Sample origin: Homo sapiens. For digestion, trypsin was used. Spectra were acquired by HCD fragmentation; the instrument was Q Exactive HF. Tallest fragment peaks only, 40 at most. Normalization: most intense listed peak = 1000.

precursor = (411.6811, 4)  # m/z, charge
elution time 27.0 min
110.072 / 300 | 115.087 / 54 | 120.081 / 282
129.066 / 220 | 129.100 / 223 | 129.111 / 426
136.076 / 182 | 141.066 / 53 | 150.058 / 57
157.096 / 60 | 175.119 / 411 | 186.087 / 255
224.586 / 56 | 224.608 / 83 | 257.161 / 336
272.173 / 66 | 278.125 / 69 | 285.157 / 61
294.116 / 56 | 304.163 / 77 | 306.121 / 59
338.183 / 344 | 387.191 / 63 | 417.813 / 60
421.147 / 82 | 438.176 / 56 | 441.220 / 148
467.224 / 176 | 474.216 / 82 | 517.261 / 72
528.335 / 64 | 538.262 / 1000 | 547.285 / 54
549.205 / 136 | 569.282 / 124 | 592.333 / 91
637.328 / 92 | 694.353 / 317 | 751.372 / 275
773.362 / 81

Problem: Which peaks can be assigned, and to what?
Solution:
* 175.12 = y1 +R
* 304.16 = y2 +E
* 441.22 = y3 +H
* 569.28 = y4 +Q
* 773.36 = y6 +GF
* 387.19 = y6(2+)
* 474.22 = y8(2+) +SS
* 186.09 = b2 +QG
* 438.18 = b4 +HD
* 306.12 = b3-NH3
* 421.15 = b4-NH3
* 549.21 = b5-NH3
* 110.07 = H immonium
* 120.08 = F immonium

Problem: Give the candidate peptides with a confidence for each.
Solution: QGHDQMSSGFQHER
ID confidence: confident
Next best: -

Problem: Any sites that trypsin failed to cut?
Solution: No.